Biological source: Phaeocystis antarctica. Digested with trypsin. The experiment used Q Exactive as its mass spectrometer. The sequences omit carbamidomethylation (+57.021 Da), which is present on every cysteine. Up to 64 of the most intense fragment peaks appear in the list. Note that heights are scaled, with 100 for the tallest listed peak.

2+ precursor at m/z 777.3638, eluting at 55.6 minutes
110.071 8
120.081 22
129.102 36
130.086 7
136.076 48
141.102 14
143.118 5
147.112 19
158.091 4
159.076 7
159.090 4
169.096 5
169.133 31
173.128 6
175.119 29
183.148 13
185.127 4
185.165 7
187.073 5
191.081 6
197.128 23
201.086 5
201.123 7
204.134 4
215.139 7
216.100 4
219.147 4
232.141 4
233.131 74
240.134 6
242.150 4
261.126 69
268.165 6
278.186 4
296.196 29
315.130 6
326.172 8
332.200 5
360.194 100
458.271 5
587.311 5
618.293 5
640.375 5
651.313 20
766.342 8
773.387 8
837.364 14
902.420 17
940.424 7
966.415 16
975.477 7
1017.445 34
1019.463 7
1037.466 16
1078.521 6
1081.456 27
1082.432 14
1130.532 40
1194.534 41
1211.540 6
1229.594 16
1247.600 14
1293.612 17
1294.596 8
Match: M[Oxidation]LVIDEADEM[Oxidation]LSR
Confidence: 99%
Modified residues: oxidation on M1 and oxidation on M10 | Formula: C63H108N16O25S2 | Neutral mass: 1552.713 Da | Order not fixed by the main ion series: M1-L2, E9-S12
Peak identities: 158.091 -> y1-NH3, 159.076 -> int. AD-CO, 173.128 -> int. LS-CO, 175.119 -> y1, 187.073 -> int. AD, 197.128 -> b2-CH4SO, 201.086 -> int. EA, 201.123 -> int. LS, 233.131 -> a2, 261.126 -> b2, 296.196 -> b3-CH4SO, 332.200 -> a3, 360.194 -> b3, 458.271 -> y4-CH4SO, 587.311 -> y5-CH4SO, 651.313 -> y5, 766.342 -> y6, 837.364 -> y7, 902.420 -> y8-CH4SO, 966.415 -> y8, 1017.445 -> y9-CH4SO, 1081.456 -> y9, 1130.532 -> y10-CH4SO, 1194.534 -> y10, 1229.594 -> y11-CH4SO, 1293.612 -> y11